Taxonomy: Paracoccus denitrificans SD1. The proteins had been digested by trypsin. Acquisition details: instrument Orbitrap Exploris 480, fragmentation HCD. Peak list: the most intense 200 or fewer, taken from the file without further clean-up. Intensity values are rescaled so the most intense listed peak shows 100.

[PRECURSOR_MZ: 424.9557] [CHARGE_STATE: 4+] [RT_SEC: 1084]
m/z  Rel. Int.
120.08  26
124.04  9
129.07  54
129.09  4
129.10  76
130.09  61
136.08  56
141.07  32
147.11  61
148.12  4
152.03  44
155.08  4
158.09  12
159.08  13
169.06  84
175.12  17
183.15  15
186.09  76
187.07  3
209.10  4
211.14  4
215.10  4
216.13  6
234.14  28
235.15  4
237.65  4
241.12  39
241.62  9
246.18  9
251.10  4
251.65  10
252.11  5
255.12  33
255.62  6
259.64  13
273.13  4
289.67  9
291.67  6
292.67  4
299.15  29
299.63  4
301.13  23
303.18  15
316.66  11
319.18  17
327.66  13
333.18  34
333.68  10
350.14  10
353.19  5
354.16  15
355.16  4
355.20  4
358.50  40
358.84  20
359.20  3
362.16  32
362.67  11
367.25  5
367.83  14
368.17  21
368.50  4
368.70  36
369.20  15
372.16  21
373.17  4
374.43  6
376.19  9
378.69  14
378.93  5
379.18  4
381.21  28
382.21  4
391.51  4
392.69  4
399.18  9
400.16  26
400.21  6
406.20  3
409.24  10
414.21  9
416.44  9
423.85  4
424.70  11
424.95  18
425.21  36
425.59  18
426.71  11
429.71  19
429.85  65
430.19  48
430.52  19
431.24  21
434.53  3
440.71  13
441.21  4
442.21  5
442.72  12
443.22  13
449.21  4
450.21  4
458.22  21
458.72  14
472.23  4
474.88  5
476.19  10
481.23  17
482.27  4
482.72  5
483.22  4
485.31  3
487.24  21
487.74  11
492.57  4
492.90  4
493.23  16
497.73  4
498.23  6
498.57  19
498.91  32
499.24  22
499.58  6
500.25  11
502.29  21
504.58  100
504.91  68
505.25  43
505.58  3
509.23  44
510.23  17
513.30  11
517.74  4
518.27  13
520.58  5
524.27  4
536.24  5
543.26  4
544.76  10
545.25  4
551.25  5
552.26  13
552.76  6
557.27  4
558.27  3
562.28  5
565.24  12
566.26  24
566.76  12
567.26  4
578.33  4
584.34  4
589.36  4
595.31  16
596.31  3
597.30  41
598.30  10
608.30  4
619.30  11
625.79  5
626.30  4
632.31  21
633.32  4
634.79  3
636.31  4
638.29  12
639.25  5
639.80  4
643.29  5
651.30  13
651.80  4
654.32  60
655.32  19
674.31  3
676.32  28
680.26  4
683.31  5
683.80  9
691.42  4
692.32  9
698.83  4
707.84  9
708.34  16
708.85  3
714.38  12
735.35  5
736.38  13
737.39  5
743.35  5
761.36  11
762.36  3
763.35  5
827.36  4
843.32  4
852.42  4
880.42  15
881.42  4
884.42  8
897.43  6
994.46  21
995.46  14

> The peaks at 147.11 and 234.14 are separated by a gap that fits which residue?
Between the peaks lies a gap of 87.03, matching serine (S), for which the residue mass is 87.03.

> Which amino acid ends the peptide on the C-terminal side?
Lysine, symbol K.

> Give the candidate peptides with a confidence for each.
GQPIRDDGPENHFSK, confident, 99%

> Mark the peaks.
120.08 -> F immonium; 129.10 -> y1-H2O; 130.09 -> y1-NH3; 147.11 -> y1; 148.12 -> y1 isotope; 158.09 -> a2; 169.06 -> b2-NH3; 186.09 -> b2; 216.13 -> y2-H2O; 234.14 -> y2; 259.64 -> y4^2; 316.66 -> y5^2; 354.16 -> internal HFS-H2O; 355.16 -> internal HFS-H2O isotope; 367.25 -> internal PIR; 372.16 -> internal HFS; 373.17 -> internal HFS isotope; 378.69 -> y13^4; 378.93 -> y13^4 isotope; 379.18 -> y13^4 2nd isotope; 381.21 -> y3; 382.21 -> y3 isotope; 399.18 -> internal NHF; 429.71 -> y7^2; 434.53 -> y11^3; 458.22 -> y8^2; 472.23 -> y12^3; 482.27 -> internal PIRD; 500.25 -> internal IRDD; 504.58 -> y13^3; 504.91 -> y13^3 isotope; 505.25 -> y13^3 2nd isotope; 505.58 -> y13^3 3rd isotope; 518.27 -> y4; 597.30 -> internal PIRDD; 632.31 -> y5; 633.32 -> y5 isotope; 651.30 -> y11^2; 651.80 -> y11^2 isotope; 654.32 -> internal PIRDDG; 655.32 -> internal PIRDDG isotope; 698.83 -> y12-H2O^2; 707.84 -> y12^2; 708.34 -> y12^2 isotope; 708.85 -> y12^2 2nd isotope; 743.35 -> y6-H2O; 761.36 -> y6; 762.36 -> y6 isotope; 897.43 -> y8-H2O
Likely co-fragmented peptide: KVGDLSGGMQQR, charge 3, m/z 425.89; its peaks: 175.12 -> y1; 303.18 -> y2; 431.24 -> y3; 513.30 -> b5; 562.28 -> y4; 619.30 -> y5; 676.32 -> y6; 714.38 -> b8; 763.35 -> y7